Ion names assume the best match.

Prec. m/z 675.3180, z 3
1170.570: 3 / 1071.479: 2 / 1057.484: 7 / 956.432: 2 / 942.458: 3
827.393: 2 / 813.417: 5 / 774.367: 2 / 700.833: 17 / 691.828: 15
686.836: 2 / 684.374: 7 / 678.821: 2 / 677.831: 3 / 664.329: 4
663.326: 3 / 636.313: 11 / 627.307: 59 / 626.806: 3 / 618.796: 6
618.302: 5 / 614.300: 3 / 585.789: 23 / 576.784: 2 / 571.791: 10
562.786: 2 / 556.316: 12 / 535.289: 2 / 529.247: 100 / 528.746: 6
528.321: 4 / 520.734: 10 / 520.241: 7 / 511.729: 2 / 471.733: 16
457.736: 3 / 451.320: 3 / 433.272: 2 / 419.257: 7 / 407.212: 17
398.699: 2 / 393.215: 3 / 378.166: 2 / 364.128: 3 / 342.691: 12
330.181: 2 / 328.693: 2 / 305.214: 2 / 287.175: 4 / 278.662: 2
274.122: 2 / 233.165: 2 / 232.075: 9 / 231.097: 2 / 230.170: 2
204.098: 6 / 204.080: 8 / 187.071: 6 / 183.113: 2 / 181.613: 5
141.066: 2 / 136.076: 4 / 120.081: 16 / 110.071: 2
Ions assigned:
204.098 → y2+
364.128 → y3+
419.257 → b1+
556.316 → b2+
278.662 → b2++
684.374 → b3+
342.691 → b3++
813.417 → b4+
407.212 → b4++
942.458 → b5+
471.733 → b5++
1057.484 → b6+
529.247 → b6++
1170.570 → b7+
585.789 → b7++
636.313 → b8++
700.833 → b9++
774.367 → b10++
187.071 → y2-NH3+
398.699 → b4-NH3++
520.241 → b6-H2O++
520.734 → b6-NH3++
576.784 → b7-H2O++
627.307 → b8-H2O++
691.828 → b9-H2O++
528.321 → a2+
204.080 → C[Carbamidomethyl]A-CO internal
231.097 → TE internal
232.075 → C[Carbamidomethyl]A internal
274.122 → LC[Carbamidomethyl] internal
378.166 → TEF internal
110.071 → Imm-H
120.081 → Imm-F
305.214 → whole tag
Leading candidate: [TMTpro]-NHQEEDLTEFLC[Carbamidomethyl]AN [very high, 99%]
PTMs: a TMTpro tag on the N-terminus and carbamidomethylation on C12
Precursor mass error: +2.2 ppm
Share of listed intensity explained: 81%
Cleavages seen: 12 of 13
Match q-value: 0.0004
From protein: Protein canopy homolog 3 (CNPY3, Q9BT09)
Position in protein: 183-196
Order taken from the database: A13-N14

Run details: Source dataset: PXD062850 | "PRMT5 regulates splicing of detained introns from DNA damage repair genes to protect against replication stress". Taxon: Homo sapiens. Recorded for this sample: material: Merkel cell carcinoma cells. Proteolysis: trypsin. Acquisition details: instrument Orbitrap Eclipse, fragmentation HCD.